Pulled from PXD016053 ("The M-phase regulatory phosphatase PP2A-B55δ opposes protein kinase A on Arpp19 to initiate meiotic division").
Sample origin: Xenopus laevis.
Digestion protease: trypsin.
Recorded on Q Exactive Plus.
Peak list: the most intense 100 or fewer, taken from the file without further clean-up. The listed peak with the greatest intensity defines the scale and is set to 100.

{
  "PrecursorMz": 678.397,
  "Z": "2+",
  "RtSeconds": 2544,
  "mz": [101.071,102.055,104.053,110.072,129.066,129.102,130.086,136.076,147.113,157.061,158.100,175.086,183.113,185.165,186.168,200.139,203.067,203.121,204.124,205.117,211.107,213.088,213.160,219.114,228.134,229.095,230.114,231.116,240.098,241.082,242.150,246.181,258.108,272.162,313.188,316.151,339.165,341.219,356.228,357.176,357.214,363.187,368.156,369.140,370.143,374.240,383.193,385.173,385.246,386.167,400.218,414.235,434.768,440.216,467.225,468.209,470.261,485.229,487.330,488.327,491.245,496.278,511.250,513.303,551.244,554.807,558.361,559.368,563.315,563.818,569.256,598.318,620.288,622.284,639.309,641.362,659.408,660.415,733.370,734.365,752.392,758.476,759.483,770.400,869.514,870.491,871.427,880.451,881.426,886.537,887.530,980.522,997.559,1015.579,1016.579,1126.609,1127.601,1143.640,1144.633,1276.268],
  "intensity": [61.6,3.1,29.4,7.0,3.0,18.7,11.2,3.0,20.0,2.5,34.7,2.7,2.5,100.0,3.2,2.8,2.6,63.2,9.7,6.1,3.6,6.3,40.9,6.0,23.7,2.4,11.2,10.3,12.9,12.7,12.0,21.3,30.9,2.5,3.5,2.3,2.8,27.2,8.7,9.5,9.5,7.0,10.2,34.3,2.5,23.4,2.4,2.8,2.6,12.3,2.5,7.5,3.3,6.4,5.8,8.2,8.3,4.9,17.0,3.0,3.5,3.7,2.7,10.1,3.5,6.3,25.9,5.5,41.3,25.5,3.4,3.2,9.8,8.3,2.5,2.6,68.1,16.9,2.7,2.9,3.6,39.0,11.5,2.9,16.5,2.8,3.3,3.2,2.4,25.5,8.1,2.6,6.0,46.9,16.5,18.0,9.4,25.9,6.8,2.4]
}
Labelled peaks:
mz,ion
147.113,y_1 +K
246.181,y_2 +V
374.240,y_3 +Q
558.361,y_5 +AL
659.408,y_6 +T
758.476,y_7 +V
886.537,y_8 +Q
1015.579,y_9 +E
1143.640,y_10 +Q
213.160,b_2 +IV
341.219,b_3 +Q
470.261,b_4 +E
598.318,b_5 +Q
129.102,y_1-H2O
130.086,y_1-NH3
356.228,y_3-H2O
357.214,y_3-NH3
869.514,y_8-NH3
434.768,y_8-H2O(2+)
997.559,y_9-H2O
1126.609,y_10-NH3
563.315,y_10-H2O(2+)
185.165,a_2
200.139,internal VQ-CO
228.134,internal VQ
230.114,internal QE-CO
240.098,internal QE-H2O
242.150,internal LQ
258.108,internal QE
272.162,internal VTA
313.188,internal ALQ
339.165,internal VQE-H2O
357.176,internal VQE
368.156,internal QEQ-H2O
385.246,internal VTAL
386.167,internal QEQ
400.218,internal QVTA
414.235,internal TALQ
101.071,Q immonium
102.055,E immonium
186.168,a_2+i
559.368,y_5+i
563.818,y_10-H2O(2+)+i
660.415,y_6+i
759.483,y_7+i
1016.579,y_9+i
Ranking: {"IVQEQVTALQVK": "99%"}
Modifications: none | Chemical formula: C60H106N16O19 | Observed mass: 1354.779 Da | Residues the ladder does not order: I1-V2, A8-L9
Probable second peptide in the scan: M[+15.9949]VSDINNGWQHLEQSEK (3+), giving y_3 363.187, y_4 491.245, y_5 620.288, y_6 733.370